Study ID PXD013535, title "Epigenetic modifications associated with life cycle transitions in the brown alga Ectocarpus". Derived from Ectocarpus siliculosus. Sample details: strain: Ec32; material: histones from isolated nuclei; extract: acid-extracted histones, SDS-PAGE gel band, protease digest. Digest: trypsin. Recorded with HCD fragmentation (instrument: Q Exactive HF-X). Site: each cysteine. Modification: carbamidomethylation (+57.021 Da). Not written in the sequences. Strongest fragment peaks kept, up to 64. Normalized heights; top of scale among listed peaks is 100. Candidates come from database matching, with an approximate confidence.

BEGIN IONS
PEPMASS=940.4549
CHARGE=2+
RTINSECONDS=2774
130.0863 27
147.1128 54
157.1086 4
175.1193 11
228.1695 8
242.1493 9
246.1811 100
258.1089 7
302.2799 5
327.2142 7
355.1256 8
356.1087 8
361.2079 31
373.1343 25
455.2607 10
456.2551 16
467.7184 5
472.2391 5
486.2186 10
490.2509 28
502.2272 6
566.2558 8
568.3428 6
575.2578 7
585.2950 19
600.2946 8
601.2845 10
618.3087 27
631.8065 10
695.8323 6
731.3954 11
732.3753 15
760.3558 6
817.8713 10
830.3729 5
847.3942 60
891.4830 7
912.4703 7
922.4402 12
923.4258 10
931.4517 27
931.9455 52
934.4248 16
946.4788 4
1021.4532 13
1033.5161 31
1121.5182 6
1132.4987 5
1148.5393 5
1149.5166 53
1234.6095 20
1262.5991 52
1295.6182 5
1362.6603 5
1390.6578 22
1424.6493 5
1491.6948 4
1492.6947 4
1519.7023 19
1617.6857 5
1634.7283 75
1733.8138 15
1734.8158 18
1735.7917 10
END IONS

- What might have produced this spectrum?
  * RAVEEFDSSQIQEDVK (confidence 99%)

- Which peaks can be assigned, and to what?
  y1-NH3+ = 130.0863, y1+ = 147.1128, y2-H2O+ = 228.1695, QI internal = 242.1493, y2+ = 246.1811, QE internal = 258.1089, b3+ = 327.2142, QED-H2O internal = 355.1256, y3+ = 361.2079, QED internal = 373.1343, b4+ = 456.2551, b8++ = 467.7184, y4-H2O+ = 472.2391, IQED internal = 486.2186, y4+ = 490.2509, b9-H2O++ = 502.2272, b10-H2O++ = 566.2558, b10++ = 575.2578, b5+ = 585.2950, y5-H2O+ = 600.2946, y5-NH3+ = 601.2845, y5+ = 618.3087, b11++ = 631.8065, b12++ = 695.8323, y6+ = 731.3954, b6+ = 732.3753, b13++ = 760.3558, b14++ = 817.8713, b7-NH3+ = 830.3729, b7+ = 847.3942, prec-H2O++ = 931.4517, prec-NH3++ = 931.9455, b8+ = 934.4248, y8+ = 946.4788, b9+ = 1021.4532, y9+ = 1033.5161, a10+ = 1121.5182, b10-NH3+ = 1132.4987, y10+ = 1148.5393, b10+ = 1149.5166, a11+ = 1234.6095, b11+ = 1262.5991, y11+ = 1295.6182, a12+ = 1362.6603, b12+ = 1390.6578, y12+ = 1424.6493, b13+ = 1519.7023, b14-NH3+ = 1617.6857, b14+ = 1634.7283, b15+ = 1733.8138, b15+ isotope = 1734.8158

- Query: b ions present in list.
  b3, b4, b5, b6, b7, b8, b9, b10, b11, b12, b13, b14 and b15.

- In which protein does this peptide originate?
  S-isoprenylcysteine O-methyltransferase (Esi_0053_0082, D8LPT1), residues 52 to 67.